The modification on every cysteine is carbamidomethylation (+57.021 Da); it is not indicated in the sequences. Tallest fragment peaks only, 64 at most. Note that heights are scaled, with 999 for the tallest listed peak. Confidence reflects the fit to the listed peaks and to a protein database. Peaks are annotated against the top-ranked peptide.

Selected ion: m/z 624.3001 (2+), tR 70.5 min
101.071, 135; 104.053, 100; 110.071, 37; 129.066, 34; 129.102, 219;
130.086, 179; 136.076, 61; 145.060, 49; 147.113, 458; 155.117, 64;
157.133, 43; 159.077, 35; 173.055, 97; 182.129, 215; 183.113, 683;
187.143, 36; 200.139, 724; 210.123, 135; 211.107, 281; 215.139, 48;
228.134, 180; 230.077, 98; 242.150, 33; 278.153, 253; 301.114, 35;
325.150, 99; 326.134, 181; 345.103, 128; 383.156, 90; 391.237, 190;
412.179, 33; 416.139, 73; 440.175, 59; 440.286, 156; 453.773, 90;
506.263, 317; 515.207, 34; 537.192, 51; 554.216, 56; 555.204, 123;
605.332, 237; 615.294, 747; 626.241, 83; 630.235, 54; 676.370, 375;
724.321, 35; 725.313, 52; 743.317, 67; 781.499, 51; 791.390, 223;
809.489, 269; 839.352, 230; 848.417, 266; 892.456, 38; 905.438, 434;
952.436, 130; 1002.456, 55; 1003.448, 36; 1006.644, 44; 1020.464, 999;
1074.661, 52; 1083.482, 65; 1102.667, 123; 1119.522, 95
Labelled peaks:
a1 101.071
imm M 104.053
y1-H2O 129.102
y1-NH3 130.086
int. DG-CO 145.060
y1 147.113
int. DG 173.055
a2 200.139
b2-H2O 210.123
b2-NH3 211.107
b2 228.134
int. DGG 230.077
y2 278.153
int. GGDA 301.114
b3-H2O 325.150
b3-NH3 326.134
int. DGGD 345.103
b4-NH3 383.156
y3 391.237
b5-NH3 440.175
y4 506.263
b6-H2O 554.216
b6-NH3 555.204
y5 605.332
precursor-H2O^2 615.294
b7-NH3 626.241
y6 676.370
b8-H2O 724.321
b8-NH3 725.313
y7 791.390
b9-H2O 839.352
y8 848.417
y9 905.438
b10-H2O 952.436
y10-H2O 1002.456
y10-NH3 1003.448
y10 1020.464
b11-H2O 1083.482
Sequence: QVDGGDAVDLMK [99%]
Modified residues: none
Molecular formula: C51H86N14O20S
Calculated mass: 1246.5864 Da
Error: -0.6 ppm
Explained intensity: 76%
Bond coverage: 10 of 11
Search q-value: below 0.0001
Residues the ladder does not order: Q1-V2
Probably mixed in: ELSIRPIPPVK/2 at m/z 624.89, with y4 440.286, b7 809.489, y9 1006.644, b10 1102.667

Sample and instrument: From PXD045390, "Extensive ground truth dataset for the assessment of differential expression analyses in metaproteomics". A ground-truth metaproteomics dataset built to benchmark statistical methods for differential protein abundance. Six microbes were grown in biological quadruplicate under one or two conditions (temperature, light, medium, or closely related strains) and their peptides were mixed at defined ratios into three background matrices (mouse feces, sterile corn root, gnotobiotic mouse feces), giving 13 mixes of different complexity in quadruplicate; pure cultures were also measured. Proteins were proteolysed with trypsin. Mass spectrometer: Orbitrap Exploris 480. Fragmentation method: HCD.